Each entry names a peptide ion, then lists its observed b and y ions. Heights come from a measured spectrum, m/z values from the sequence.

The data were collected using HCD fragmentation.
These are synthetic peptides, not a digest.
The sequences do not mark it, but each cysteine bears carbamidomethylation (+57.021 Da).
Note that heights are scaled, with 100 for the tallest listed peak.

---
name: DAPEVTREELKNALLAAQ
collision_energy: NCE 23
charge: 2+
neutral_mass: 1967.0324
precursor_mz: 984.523
mz_array: [147.076, 218.114, 284.124, 289.151, 402.235, 413.167, 512.235, 515.319, 586.356, 634.828, 700.399, 727.368, 769.384, 778.444, 783.910, 828.494, 840.452, 875.970, 891.491, 898.427, 911.489, 927.010, 941.578, 1027.469, 1140.553, 1268.648, 1453.728, 1679.896]
intensity_array: [10, 6, 3, 7, 17, 5, 5, 9, 7, 2, 9, 8, 6, 7, 25, 7, 54, 69, 25, 5, 100, 84, 8, 22, 33, 15, 3, 3]
ann: ["y1", "y2", "b3", "y3", "y4", "b4", "b5", "y5", "y6", "b11 2+", "y7", "b13 2+", "b7", "y14 2+", "b14 2+", "y8", "b15 2+", "b16 2+", "y16 2+", "b8", "b17 2+", "y17 2+", "y9", "b9", "b10", "b11", "b13", "b15"]

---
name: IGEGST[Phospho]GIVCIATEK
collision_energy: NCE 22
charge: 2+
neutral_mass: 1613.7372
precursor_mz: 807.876
mz_array: [147.113, 276.155, 300.155, 357.177, 377.203, 444.209, 448.240, 561.324, 658.302, 721.355, 722.823, 751.334, 795.328, 820.423, 894.397, 990.529, 1054.427, 1167.512, 1171.543]
intensity_array: [27, 16, 13, 10, 48, 14, 50, 17, 18, 80, 30, 32, 61, 100, 32, 68, 13, 15, 37]
ann: ["y1", "y2", "b3", "b4", "y3", "b5", "y4", "y5", "y12 2+", "y6", "y13 2+", "y14 2+", "b8", "y7", "b9", "y9", "b10", "b11", "y10"]

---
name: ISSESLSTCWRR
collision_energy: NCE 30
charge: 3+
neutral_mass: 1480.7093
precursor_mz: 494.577
mz_array: [175.119, 201.123, 433.208, 489.751, 533.267, 597.788, 641.304, 684.820]
intensity_array: [4, 7, 3, 3, 16, 7, 61, 100]
ann: ["y1", "b2", "y6 2+", "y7 2+", "y8 2+", "y9 2+", "y10 2+", "y11 2+"]

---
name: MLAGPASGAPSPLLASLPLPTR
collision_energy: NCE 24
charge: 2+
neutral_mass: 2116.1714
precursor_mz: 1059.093
mz_array: [373.219, 541.280, 583.356, 628.312, 685.334, 696.440, 756.371, 783.472, 854.509, 873.001, 901.512, 937.031, 940.456, 967.594, 1150.593, 1177.730, 1263.677, 1264.762, 1334.714, 1361.815, 1432.852, 1489.874, 1534.830, 1576.906, 1647.943, 1744.996]
intensity_array: [11, 7, 25, 8, 3, 6, 41, 9, 8, 32, 37, 32, 5, 2, 3, 11, 5, 2, 3, 100, 11, 30, 8, 12, 2, 9]
ann: ["y3", "b6", "y5", "b7", "b8", "y6", "b9", "y7", "y8", "y18 2+", "y19 2+", "y20 2+", "b11", "y9", "b13", "y11", "b14", "y12", "b15", "y13", "y14", "y15", "b17", "y16", "y17", "y18"]

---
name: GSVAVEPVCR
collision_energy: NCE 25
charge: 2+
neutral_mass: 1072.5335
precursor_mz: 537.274
mz_array: [145.061, 175.119, 244.129, 315.166, 330.660, 335.150, 380.195, 414.235, 415.713, 434.218, 465.247, 531.271, 543.277, 660.313, 759.382, 830.419, 929.487]
intensity_array: [1, 3, 26, 41, 1, 3, 3, 16, 5, 1, 8, 81, 8, 100, 78, 58, 2]
ann: ["b2", "y1", "b3", "b4", "y5 2+", "y2", "y6 2+", "b5", "y7 2+", "y3", "y8 2+", "y4", "b6", "y5", "y6", "y7", "y8"]

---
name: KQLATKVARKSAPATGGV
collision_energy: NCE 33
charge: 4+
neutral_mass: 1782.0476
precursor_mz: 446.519
mz_array: [118.086, 175.108, 232.129, 257.161, 333.177, 370.245, 385.250, 428.270, 441.282, 460.621, 484.300, 517.982, 536.990, 542.330, 555.997, 606.383, 641.901, 670.425, 690.428, 725.946]
intensity_array: [100, 76, 13, 7, 3, 5, 4, 4, 5, 5, 11, 8, 11, 4, 16, 1, 9, 9, 4, 4]
ann: ["y1", "y2", "y3", "b2", "y4", "b3", "b7 2+", "b12 3+", "b4", "b13 3+", "b14 3+", "b15 3+", "b16 3+", "b5", "b17 3+", "b11 2+", "b12 2+", "b6", "b13 2+", "b14 2+"]

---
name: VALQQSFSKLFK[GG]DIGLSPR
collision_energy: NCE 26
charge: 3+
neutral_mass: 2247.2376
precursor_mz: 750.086
mz_array: [171.113, 272.172, 284.197, 359.204, 412.255, 472.288, 500.283, 529.309, 540.314, 551.816, 573.817, 625.351, 630.359, 642.393, 694.406, 737.922, 746.420, 757.420, 803.933, 811.457, 854.973, 860.475, 888.986, 919.002, 945.528, 983.031, 989.044, 989.541, 999.558, 1039.573, 1102.625, 1146.627, 1249.694]
intensity_array: [19, 10, 12, 16, 13, 12, 7, 65, 14, 4, 14, 4, 7, 29, 7, 19, 19, 33, 32, 25, 77, 32, 11, 100, 11, 55, 6, 14, 13, 34, 8, 12, 11]
ann: ["b2", "y2", "b3", "y3", "b4", "y4", "y8 2+", "y5", "b5", "b10 2+", "y9 2+", "b11 2+", "y10 2+", "y6", "y11 2+", "y12 2+", "b12 2+", "y7", "b13 2+", "y13 2+", "y14 2+", "b14 2+", "b15 2+", "y15 2+", "b16 2+", "y16 2+", "b17 2+", "b9", "y8", "y17 2+", "b10", "y9", "b11"]

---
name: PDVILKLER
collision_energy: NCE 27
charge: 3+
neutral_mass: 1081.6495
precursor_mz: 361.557
mz_array: [175.119, 209.126, 213.087, 273.174, 304.162, 312.155, 329.716, 386.258, 390.255, 417.246, 425.239, 435.792, 493.306, 538.324, 545.341, 658.425, 771.509]
intensity_array: [22, 5, 31, 10, 26, 64, 13, 28, 2, 100, 30, 18, 51, 4, 61, 51, 19]
ann: ["y1", "y3 2+", "b2", "y4 2+", "y2", "b3", "y5 2+", "y6 2+", "b7 2+", "y3", "b4", "y7 2+", "y8 2+", "b5", "y4", "y5", "y6"]